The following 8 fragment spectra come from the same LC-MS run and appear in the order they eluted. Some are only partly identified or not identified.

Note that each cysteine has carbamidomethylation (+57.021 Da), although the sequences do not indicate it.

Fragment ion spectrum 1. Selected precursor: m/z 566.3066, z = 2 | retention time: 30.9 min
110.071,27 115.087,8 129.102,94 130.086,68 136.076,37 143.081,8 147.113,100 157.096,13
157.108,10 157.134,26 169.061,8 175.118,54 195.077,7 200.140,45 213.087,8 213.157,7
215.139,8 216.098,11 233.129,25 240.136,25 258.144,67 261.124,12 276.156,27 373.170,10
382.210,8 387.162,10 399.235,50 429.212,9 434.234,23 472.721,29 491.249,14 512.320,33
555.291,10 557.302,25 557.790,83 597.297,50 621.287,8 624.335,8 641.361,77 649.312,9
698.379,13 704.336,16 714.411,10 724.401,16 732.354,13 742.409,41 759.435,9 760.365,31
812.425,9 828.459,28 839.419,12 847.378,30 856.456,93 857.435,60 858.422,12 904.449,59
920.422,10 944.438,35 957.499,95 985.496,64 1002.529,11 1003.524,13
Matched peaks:
147.113	y1 +K
276.156	y2 +E
491.249	y4 +TN
399.235	b3 +RLE
512.320	b4 +I
641.361	b5 +E
742.409	b6 +T
856.456	b7 +N
985.496	b8 +E
129.102	y1-H2O
130.086	y1-NH3
258.144	y2-H2O
373.170	y3-NH3
957.499	y8-H2O
382.210	b3-NH3
624.335	b5-NH3
724.401	b6-H2O
839.419	b7-NH3
714.411	a6
828.459	a7
557.302	prec-H2O++
557.790	prec-NH3++
216.098	TN internal
ID: RLEIETNEK
Estimated confidence: 0.99
Other candidates: none found
Modifications: none; Protein match: V-type proton ATPase subunit G (LOC101258944, A0A3Q7G327); Protein's organism: Solanum lycopersicum; Observed mass: 1130.599 Da

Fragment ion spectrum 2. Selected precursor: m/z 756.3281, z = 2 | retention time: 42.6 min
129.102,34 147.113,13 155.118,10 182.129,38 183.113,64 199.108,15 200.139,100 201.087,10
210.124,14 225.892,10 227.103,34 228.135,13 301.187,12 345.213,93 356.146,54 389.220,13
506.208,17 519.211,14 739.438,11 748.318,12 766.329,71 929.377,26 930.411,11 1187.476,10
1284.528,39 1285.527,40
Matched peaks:
506.208	y4
766.329	y6 +PY
929.377	y7 +Y
1187.476	y9 +EE
1284.528	y10 +P
228.135	b2 +QV
748.318	y6-H2O
210.124	b2-H2O
200.139	a2
356.146	PEE internal
389.220	PYK internal
519.211	PEEY internal
1285.527	y10 isotope
ID: QVPEEYPYKDDE
Estimated confidence: 0.90
Other candidates: none found
Modifications: none; Observed mass: 1510.642 Da

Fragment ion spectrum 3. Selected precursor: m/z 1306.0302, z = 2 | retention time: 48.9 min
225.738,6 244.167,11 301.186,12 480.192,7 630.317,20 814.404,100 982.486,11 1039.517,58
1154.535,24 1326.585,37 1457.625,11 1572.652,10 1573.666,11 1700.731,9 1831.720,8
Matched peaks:
244.167	y2 +PK
301.186	y3 +G
630.317	y8
814.404	y10 +PS
982.486	y12 +PA
1039.517	y13 +G
1154.535	y14 +D
1326.585	y16 +GD
1457.625	y17 +M
1572.652	y18 +D
1700.731	y20 +GA
480.192	b4
1573.666	y18 isotope
ID: MYQGAGGDMGADMGDDGPAPSGGSGAGPK
Estimated confidence: 0.90
Other candidates: none found
Modifications: none; Protein match: Uncharacterized protein (LOC101247151, A0A3Q7HZV3); Protein's organism: Solanum lycopersicum; Observed mass: 2610.046 Da

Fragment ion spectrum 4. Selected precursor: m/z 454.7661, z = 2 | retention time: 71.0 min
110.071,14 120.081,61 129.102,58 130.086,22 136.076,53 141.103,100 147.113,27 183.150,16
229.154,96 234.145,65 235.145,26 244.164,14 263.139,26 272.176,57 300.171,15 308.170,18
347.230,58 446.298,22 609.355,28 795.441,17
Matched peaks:
147.113	y1 +K
234.145	y2 +S
347.230	y3 +L
446.298	y4 +V
609.355	y5 +Y
795.441	y6 +W
300.171	b2 +LW
129.102	y1-H2O
130.086	y1-NH3
272.176	a2
235.145	YV-CO internal
263.139	YV internal
136.076	imm. Y
ID: LWYVLSK
Estimated confidence: 0.98
Other candidates: none found
Modifications: none; Observed mass: 907.518 Da

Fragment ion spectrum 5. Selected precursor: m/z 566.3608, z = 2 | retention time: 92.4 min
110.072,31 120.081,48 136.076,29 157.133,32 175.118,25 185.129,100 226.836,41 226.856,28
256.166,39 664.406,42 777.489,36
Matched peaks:
664.406	y6
777.489	y7 +L
185.129	b2 +IA
256.166	b3 +A
157.133	a2
120.081	imm. F
ID: IAAVLFGSLIK
Estimated confidence: 0.90
Other candidates: none found
Modifications: none; Protein match: CCR4-NOT transcription complex subunit 1-like (LOC101267935, A0A3Q7EKB0); Protein's organism: Solanum lycopersicum; Observed mass: 1130.707 Da

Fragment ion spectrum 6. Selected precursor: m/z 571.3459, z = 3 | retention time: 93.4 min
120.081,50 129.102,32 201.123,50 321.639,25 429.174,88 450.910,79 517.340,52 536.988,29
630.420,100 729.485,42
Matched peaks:
517.340	y5
630.420	y6 +L
729.485	y7 +V
129.102	y1-H2O
ID: KLLELEEQVLTGVLK
Estimated confidence: 0.60
Other candidates: none of these 0.40
Observed mass: 1711.016 Da

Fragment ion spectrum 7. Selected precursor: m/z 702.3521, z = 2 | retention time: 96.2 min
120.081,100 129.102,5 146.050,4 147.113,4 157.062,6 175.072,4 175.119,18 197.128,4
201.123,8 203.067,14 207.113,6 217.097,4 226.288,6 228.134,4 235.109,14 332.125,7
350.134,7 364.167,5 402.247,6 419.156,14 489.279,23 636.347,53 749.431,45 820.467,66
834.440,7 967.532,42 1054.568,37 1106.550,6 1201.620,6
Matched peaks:
175.119	y1 +R
402.247	y4 +GGL
489.279	y5 +S
636.347	y6 +F
749.431	y7 +L
820.467	y8 +A
967.532	y9 +F
1054.568	y10 +S
203.067	b2 +SD
350.134	b3 +F
332.125	b3-H2O
419.156	b4-H2O
175.072	a2
207.113	FS-CO internal
217.097	FS-H2O internal
228.134	GGL internal
235.109	FS internal
120.081	imm. F
ID: SDFSFALFSGGLR
Estimated confidence: 0.99
Other candidates: none found
Modifications: none; Protein match: Purple acid phosphatase (LOC101267604, A0A3Q7GFN0); Protein's organism: Solanum lycopersicum; Observed mass: 1402.690 Da

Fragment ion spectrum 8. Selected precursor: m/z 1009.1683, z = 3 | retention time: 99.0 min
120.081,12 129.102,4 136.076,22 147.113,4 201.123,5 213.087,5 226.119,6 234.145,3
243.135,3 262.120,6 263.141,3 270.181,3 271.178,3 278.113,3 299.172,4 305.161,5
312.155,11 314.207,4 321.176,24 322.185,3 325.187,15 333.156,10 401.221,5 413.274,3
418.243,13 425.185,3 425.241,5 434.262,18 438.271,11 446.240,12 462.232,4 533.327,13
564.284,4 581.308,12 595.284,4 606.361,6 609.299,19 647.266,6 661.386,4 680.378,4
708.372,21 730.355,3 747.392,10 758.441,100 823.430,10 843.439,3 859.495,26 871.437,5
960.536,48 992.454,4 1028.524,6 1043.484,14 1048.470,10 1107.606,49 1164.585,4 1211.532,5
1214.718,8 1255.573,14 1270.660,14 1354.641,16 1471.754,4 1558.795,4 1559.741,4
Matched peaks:
147.113	y1 +K
234.145	y2 +S
321.176	y3 +S
434.262	y4 +I
533.327	y5 +V
661.386	y7 +GA
758.441	y8 +P
859.495	y9 +T
960.536	y10 +T
1107.606	y11 +F
1270.660	y12 +Y
1471.754	y14 +SN
1558.795	y15 +S
262.120	b3 +FGG
333.156	b4 +A
446.240	b5 +L
609.299	b6 +Y
708.372	b7 +V
871.437	b8 +Y
1043.484	b10 +GD
1255.573	b12 +PD
1354.641	b13 +V
129.102	y1-H2O
305.161	a4
418.243	a5
581.308	a6
680.378	a7
843.439	a8
201.123	LS internal
213.087	DP internal
226.119	PGA internal
263.141	YV internal
278.113	NY internal
299.172	GGAL internal
312.155	PDV internal
325.187	PGAV internal
425.185	NYF internal
425.241	PDVL internal
438.271	PGAVI internal
120.081	imm. F
136.076	imm. Y
ID: FGGALYVYGDPDVLSSNYFTTPGAVISSK
Estimated confidence: 0.99
Other candidates: none found
Modifications: none; Protein match: Subtilisin-like protease (A0A3Q7JGF7); Protein's organism: Solanum lycopersicum; Observed mass: 3024.483 Da

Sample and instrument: The analysed material came from Solanum lycopersicum. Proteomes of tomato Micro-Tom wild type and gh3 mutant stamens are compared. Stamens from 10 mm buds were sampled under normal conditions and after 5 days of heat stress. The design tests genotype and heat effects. Stamens ground, lysed in SDT buffer, FASP tryptic digestion, nano-UPLC coupled to Q Exactive Plus orbitrap mass spectrometer. Sample details: strain: Micro-Tom; material: stamens from 10 mm floral buds. Protease for the digest: trypsin.